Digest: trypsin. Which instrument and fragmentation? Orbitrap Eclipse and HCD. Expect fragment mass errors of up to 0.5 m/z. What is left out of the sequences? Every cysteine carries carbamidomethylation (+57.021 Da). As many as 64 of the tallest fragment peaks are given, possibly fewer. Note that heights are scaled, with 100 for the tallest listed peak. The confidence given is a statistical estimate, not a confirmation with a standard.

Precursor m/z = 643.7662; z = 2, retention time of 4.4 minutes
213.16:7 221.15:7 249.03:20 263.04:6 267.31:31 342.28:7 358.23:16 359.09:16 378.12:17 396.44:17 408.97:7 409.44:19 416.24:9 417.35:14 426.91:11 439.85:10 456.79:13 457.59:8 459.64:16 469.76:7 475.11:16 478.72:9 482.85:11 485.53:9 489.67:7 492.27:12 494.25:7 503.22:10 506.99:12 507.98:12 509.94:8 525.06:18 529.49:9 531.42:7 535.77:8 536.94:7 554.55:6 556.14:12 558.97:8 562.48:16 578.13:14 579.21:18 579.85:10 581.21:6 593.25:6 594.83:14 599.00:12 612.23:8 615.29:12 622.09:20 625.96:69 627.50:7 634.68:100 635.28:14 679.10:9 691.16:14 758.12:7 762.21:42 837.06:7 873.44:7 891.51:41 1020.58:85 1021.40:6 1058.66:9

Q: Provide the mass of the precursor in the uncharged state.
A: 1285.518 Da, the result of (m/z minus 1.00728) times 2.

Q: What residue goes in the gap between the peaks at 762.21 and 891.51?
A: For a gap of 129.30, the match is glutamate (E), with residue mass 129.04.

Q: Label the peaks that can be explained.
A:
| m/z | ion |
|---|---|
| 475.11 | y5+ |
| 562.48 | y6+ +S |
| 762.21 | y8+ +AE |
| 891.51 | y9+ +E |
| 1020.58 | y10+ +E |
| 267.31 | b2+ +EH |
| 396.44 | b3+ +E |
| 873.44 | y9-H2O+ |
| 378.12 | b3-H2O+ |
| 634.68 | p-H2O++ |
| 1021.40 | y10+ 13C |

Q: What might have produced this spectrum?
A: EHEEAESGEGGR (confidence 99%)

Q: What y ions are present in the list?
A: y5, y6, y8, y9 and y10.

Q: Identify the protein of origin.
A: Solute carrier family 12 member 4 (Slc12a4, Q9JIS8), residues 98 to 109.

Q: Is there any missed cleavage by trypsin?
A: No site was missed.

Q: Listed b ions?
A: b2 and b3.